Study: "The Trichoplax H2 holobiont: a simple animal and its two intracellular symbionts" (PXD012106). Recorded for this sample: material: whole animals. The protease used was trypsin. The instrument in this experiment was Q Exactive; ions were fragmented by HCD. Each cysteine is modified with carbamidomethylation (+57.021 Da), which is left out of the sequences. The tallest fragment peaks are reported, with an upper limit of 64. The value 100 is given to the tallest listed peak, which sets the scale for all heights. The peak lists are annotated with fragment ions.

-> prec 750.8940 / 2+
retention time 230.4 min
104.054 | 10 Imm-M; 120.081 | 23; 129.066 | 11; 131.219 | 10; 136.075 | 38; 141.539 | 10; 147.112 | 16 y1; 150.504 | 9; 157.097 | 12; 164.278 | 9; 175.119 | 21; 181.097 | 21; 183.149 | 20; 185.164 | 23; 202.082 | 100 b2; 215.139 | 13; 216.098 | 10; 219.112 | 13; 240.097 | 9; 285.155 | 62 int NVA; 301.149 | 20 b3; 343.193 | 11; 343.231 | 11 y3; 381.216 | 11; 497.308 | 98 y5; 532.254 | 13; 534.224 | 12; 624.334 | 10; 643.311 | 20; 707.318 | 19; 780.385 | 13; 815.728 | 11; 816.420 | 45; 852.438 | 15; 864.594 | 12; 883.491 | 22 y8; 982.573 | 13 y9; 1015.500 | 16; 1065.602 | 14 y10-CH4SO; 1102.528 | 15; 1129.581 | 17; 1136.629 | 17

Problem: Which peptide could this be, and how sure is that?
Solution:
  SNVAM[+15.9949]VSLWPGPVK, 98%

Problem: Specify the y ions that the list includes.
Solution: y1, y3, y5, y8 and y9.

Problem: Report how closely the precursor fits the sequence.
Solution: Theory gives m/z 750.8976; the error is then -4.8 ppm.

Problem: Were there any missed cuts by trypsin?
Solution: The peptide contains none.